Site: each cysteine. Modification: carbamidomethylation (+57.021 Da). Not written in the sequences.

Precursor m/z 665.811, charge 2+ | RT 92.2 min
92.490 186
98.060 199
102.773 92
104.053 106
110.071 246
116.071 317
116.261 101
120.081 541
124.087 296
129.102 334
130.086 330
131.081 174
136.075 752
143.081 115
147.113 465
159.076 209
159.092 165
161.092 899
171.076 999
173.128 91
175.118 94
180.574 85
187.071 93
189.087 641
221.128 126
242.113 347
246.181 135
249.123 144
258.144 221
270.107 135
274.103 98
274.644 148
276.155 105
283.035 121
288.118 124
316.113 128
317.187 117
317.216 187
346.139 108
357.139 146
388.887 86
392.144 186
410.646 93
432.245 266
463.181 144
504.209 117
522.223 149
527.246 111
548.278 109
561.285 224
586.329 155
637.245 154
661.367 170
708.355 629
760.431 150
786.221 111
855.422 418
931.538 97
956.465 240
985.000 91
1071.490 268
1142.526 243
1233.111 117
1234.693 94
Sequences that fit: {"TSADTFFEDAVK": 0.99}
Modified residues: none; Chemical formula: C59H87N13O22; Theoretical neutral mass: 1329.6089 Da; Explained intensity: 63%; Backbone bonds with an ion: 10 of 11; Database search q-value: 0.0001; Residues whose order the peaks leave open: T1-S2
Interpreted peaks: 120.081: Imm-F; 129.102: y1-H2O; 130.086: y1-NH3; 131.081: internal SA-CO; 147.113: y1; 159.076: internal SA; 161.092: a2; 171.076: b2-H2O; 187.071: internal AD; 189.087: b2; 221.128: internal TF-CO; 242.113: b3-H2O; 246.181: y2; 249.123: internal TF; 270.107: internal ADT-H2O; 274.103: internal SAD; 288.118: internal ADT; 316.113: internal EDA; 317.216: y3; 357.139: b4-H2O; 392.144: internal FED; 432.245: y4; 463.181: internal FEDA; 527.246: y9-H2O(2+); 561.285: y5; 708.355: y6; 855.422: y7; 956.465: y8; 1071.490: y9; 1142.526: y10

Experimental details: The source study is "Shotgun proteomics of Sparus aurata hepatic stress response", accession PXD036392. The origin of the sample is Sparus aurata. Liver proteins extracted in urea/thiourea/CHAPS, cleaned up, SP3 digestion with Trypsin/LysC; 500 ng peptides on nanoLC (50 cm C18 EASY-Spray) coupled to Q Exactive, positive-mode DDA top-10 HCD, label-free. Proteolysis was carried out with trypsin. The spectra were recorded on Q Exactive.